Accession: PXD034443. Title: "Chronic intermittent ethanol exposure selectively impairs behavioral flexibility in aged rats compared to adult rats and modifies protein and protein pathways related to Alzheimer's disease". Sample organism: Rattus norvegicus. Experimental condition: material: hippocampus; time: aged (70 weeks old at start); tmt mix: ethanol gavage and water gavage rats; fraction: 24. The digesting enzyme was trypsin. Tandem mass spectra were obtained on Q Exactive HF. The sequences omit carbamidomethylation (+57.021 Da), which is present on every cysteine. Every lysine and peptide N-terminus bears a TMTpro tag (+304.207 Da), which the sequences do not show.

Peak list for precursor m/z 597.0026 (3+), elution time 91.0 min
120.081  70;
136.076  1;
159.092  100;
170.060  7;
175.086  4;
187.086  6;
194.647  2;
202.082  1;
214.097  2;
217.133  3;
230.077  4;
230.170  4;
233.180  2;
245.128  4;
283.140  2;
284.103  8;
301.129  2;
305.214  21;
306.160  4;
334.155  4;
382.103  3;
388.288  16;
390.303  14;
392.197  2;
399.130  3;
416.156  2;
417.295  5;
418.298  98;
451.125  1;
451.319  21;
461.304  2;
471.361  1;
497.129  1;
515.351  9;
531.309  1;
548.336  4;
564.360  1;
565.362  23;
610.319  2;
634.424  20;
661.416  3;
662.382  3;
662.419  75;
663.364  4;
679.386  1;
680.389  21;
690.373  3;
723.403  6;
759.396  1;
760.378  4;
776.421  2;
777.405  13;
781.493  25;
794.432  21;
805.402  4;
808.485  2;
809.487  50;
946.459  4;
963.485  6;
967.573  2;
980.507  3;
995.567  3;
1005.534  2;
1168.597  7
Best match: LPFFWNDNK
How sure: 99%
Not ruled out: -
Formula: C74[13C]14H127N15[15N]4O20; Mass error: +0.2 ppm; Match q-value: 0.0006; Protein: Carboxypeptidase M (Cpm, A6IGT0); Residues whose order the peaks leave open: none
Fragment assignments: 451.319 y1 +K; 565.362 y2 +N; 680.389 y3 +D; 794.432 y4 +N; 980.507 y5 +W; 418.298 b1 +L; 515.351 b2 +P; 662.419 b3 +F; 809.487 b4 +F; 995.567 b5 +W; 548.336 y2-NH3; 662.382 y3-H2O; 663.364 y3-NH3; 776.421 y4-H2O; 777.405 y4-NH3; 963.485 y5-NH3; 390.303 a1; 634.424 a3; 781.493 a4; 967.573 a5; 202.082 int. ND-CO; 217.133 int. PF-CO; 230.077 int. ND; 245.128 int. PF; 301.129 int. WN; 306.160 int. FW-CO; 334.155 int. FW; 392.197 int. PFF; 416.156 int. WND; 120.081 imm(F); 159.092 imm(W); 305.214 cleaved tag